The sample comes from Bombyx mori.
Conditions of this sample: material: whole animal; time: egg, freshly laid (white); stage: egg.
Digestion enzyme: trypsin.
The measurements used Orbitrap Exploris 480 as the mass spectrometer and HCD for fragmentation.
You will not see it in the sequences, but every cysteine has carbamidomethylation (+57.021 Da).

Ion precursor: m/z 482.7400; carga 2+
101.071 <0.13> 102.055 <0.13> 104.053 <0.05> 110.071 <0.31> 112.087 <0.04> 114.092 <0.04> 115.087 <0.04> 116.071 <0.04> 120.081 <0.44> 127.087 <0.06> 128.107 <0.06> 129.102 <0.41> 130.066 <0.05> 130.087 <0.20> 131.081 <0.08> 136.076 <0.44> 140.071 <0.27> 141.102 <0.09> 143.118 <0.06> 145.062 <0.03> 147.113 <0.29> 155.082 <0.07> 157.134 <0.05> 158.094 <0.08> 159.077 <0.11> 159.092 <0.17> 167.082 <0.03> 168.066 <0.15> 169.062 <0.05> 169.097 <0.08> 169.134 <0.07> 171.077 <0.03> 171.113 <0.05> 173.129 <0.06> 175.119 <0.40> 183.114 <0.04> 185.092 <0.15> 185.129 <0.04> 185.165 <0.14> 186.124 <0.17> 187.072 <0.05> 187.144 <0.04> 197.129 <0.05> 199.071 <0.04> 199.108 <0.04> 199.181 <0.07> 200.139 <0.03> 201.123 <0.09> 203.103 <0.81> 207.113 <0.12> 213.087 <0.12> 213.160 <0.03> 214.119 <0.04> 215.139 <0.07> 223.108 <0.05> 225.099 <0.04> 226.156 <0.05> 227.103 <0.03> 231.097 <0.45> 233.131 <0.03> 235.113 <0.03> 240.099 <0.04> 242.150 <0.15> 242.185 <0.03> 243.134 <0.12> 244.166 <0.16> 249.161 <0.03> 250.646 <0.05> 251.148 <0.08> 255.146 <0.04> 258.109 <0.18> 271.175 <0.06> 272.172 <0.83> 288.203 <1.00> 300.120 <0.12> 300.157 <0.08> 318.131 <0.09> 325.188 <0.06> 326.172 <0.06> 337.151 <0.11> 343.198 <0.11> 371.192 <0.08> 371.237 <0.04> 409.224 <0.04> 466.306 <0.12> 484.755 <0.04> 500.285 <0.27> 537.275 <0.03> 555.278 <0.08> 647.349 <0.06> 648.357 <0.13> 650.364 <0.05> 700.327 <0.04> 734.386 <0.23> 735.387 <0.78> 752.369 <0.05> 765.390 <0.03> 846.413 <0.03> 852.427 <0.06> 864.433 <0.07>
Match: TESFPDLR, 0.99
PTMs: none
Chemical formula: C42H65N11O15
Error: -0.7 ppm
Bonds covered: 5 of 7
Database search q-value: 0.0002
Source protein: Coiled-coil domain-containing protein 25 (692794, Q2F6C5)
Protein positions: 137-144
Observed mass: 963.465 Da
Stretches of unproven order: T1-E2, P5-D6
Peak assignments: 288.203 is y2 | 203.103 is a2 | 231.097 is b2 | 120.081 is immonium F | 175.119 is y1 | 500.285 is y4 | 734.386 is y6 | 102.055 is immonium E | 300.120 is b3-H2O | 213.087 is b2-H2O | 318.131 is b3 | 158.094 is y1-NH3 | 647.349 is y5 | 326.172 is internal PDL | 271.175 is y2-NH3 | 250.646 is y4²⁺ | 112.087 is immonium R-NH3